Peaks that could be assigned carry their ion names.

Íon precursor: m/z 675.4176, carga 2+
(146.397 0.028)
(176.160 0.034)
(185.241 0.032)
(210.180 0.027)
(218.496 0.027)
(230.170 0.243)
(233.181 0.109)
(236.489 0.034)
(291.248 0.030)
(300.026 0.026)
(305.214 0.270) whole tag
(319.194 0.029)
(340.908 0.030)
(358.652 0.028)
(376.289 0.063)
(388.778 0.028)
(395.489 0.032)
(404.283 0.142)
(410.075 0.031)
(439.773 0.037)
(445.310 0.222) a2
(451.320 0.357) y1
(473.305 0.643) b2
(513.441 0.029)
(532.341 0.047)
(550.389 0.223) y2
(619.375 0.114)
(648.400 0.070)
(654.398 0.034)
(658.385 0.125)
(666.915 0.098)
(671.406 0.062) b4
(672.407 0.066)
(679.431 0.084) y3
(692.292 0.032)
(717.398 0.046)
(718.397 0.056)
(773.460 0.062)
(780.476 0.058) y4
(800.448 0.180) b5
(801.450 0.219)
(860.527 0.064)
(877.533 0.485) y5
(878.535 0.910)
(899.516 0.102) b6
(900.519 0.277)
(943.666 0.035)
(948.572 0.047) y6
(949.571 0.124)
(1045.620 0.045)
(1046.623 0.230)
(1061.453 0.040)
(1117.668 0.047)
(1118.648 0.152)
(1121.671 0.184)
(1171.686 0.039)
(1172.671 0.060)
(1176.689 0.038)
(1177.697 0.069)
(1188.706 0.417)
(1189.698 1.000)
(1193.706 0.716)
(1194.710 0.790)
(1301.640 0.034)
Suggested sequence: [+304.2071]-PAPTEVK[+304.2071] (99%)
PTMs: a TMTpro tag on the N-terminus and a TMTpro tag on K7
Formula: C49[13C]14H106N10[15N]4O17
Error: -0.4 ppm
Matched intensity: 27%
Bonds covered: 6 of 6
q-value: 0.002

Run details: Organism of origin: Mus musculus. Conditions of this sample: extract: streptavidin-enriched biotinylated proteins; fraction: fraction 7. Protease used: trypsin. MS/MS fragmentation: HCD.